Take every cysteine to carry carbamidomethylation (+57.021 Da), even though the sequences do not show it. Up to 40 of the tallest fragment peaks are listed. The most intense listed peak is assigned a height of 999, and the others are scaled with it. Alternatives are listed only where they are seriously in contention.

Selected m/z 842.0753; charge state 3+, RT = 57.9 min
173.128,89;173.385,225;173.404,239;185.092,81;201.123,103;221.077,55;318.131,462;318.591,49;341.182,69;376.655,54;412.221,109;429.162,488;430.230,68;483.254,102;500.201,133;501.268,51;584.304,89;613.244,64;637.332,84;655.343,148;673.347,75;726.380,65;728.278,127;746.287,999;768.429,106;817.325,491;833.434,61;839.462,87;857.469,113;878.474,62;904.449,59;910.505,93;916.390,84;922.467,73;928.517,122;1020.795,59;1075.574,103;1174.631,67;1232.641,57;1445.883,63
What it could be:
- SLSAAATAIAAFVGFTEVAPTDDPSD - confident, 99%
PTMs: none
Calculated monoisotopic mass: 2523.2017 Da
Share of listed intensity explained: 78%
Bonds covered: 13 of 25
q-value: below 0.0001
Protein match: Phage tail sheath protein (FEAC_28460, A0A0D8FR14)
Protein's organism: Ferrimicrobium acidiphilum
Ion assignments: y7 746.29 | y8 817.33 | PTDD internal 429.16 | y3 318.13 | b8-H2O 655.34 | y7-H2O 728.28 | b11 928.52 | b10 857.47 | b5-H2O 412.22 | b9-H2O 768.43 | b2 201.12 | b12 1075.57 | b6-H2O 483.25 | b11-H2O 910.51 | a2 173.13 | b7-H2O 584.30 | b10-H2O 839.46 | y9 916.39 | PS internal 185.09 | b8 673.35 | b4-H2O 341.18 | b5 430.23 | b13 1174.63 | PTDDPS internal 613.24 | y2 221.08 | b6 501.27

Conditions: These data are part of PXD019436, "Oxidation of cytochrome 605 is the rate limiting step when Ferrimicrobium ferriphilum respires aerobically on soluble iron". The sample under study is from Ferrimicrobium acidiphilum DSM 19497. The study asks which respiratory proteins let the acidophilic actinobacterium Ferrimicrobium acidiphilum oxidise extracellular ferrous iron, combining in situ absorbance kinetics on intact cells with genomic and proteomic analysis. For the proteome, a single cell pellet was digested and fractionated offline into 12 fractions, each analysed by LC-MS/MS. The sample: run type: fraction series; strain: DSM 19497; material: cells; fraction: basic reverse phase fraction 07. The enzyme used for digestion was trypsin. Precursors were fragmented using HCD; instrument: Orbitrap Fusion.